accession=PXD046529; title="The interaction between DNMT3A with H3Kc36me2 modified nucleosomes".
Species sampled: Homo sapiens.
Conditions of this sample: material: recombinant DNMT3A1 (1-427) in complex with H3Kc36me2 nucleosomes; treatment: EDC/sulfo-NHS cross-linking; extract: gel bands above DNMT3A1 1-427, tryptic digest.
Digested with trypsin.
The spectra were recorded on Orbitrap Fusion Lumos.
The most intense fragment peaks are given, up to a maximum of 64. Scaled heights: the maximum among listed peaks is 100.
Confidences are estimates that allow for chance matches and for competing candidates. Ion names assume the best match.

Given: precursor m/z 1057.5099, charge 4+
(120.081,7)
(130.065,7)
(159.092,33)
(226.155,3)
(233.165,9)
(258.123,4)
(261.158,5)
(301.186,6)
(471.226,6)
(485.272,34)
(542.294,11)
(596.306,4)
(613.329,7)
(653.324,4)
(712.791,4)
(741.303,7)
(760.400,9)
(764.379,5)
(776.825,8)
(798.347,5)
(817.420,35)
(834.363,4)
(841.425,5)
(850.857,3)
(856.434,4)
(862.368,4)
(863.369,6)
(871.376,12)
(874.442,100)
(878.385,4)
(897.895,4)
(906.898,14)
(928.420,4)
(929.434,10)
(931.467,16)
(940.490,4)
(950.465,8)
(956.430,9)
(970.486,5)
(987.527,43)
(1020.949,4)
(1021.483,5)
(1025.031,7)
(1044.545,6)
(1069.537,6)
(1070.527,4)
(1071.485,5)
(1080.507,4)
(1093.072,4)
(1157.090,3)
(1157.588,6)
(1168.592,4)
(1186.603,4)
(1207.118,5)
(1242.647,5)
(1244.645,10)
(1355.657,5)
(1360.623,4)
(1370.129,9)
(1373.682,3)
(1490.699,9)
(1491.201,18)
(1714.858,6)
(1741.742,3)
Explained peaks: 301.19: y3, 485.27: y5, 613.33: y6, 760.40: y7, 817.42: y8, 874.44: y9, 987.53: y10, 1244.65: y12, 1373.68: y13, 1714.86: y16, 1157.09: y21 2+, 261.16: b2, 956.43: b8, 226.16: y2-H2O, 596.31: y6-NH3, 856.43: y9-H2O, 233.17: a2, 258.12: internal WA, 471.23: internal PMIE, 120.08: immonium F, 159.09: immonium W, 1157.59: y21 2+ M+1
Best candidate: LFPVC(cam)HDSDESDTAK(ac)AVEVQNKPMIEWALGGFQPSGPK, 0.35